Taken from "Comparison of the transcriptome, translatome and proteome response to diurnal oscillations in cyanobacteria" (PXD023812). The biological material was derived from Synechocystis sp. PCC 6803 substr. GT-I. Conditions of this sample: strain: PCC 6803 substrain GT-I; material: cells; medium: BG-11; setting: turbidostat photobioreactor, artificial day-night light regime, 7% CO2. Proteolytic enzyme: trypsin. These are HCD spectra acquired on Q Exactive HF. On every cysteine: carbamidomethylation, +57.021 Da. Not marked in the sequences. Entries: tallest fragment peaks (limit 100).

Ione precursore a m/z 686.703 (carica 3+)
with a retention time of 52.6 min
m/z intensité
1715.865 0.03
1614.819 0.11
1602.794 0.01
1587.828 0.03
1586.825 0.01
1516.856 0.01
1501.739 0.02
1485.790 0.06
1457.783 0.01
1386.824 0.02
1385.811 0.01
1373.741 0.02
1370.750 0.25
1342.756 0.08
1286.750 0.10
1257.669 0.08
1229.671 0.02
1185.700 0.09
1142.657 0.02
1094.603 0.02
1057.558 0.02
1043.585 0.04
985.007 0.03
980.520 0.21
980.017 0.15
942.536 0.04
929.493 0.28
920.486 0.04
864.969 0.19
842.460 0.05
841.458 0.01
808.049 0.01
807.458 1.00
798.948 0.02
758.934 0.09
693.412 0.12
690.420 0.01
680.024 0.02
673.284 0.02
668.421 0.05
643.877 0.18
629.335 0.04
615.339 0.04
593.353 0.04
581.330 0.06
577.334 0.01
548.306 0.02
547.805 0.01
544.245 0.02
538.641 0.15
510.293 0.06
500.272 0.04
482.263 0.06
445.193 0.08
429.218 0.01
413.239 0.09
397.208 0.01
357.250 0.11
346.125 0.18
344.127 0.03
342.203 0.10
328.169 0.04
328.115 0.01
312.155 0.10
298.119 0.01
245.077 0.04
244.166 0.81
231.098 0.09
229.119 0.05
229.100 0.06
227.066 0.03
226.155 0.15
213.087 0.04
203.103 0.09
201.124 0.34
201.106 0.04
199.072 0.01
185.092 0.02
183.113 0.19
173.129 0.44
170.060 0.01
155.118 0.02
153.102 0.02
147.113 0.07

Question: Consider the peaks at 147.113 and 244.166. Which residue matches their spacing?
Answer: Observed 97.053, residue mass 97.053, matched to proline (P).

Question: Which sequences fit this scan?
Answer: VTEDPMVTPLRELGYLPK
Conf.: very strong
Other candidates: none found

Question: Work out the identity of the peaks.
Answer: 147.11 is y1, 173.13 is a2, 183.11 is b2-H2O, 185.09 is internal-DP-CO, 201.11 is internal-PM-CO, 201.12 is b2, 203.10 is internal-TE-CO, 213.09 is internal-DP, 226.16 is y2-H2O, 227.07 is internal-ED-H2O, 229.10 is internal-PM, 231.10 is internal-TE, 244.17 is y2, 245.08 is internal-ED, 312.16 is b3-H2O, 328.12 is internal-TED-H2O, 328.17 is internal-PMV, 344.13 is internal-DPM, 346.13 is internal-TED, 357.25 is y3, 429.22 is internal-PMVT, 445.19 is b4, 577.33 is y5, 593.35 is y10^2, 643.88 is y11^2, 673.28 is b6, 690.42 is y6, 693.41 is y12^2, 758.93 is y13^2, 798.95 is y14-NH3^2, 807.46 is y14^2, 864.97 is y15^2, 920.49 is y16-H2O^2, 929.49 is y16^2, 980.02 is y17^2, 980.52 is y17^2 13C, 1185.70 is y10, 1286.75 is y11, 1385.81 is y12, 1386.82 is y12 13C, 1516.86 is y13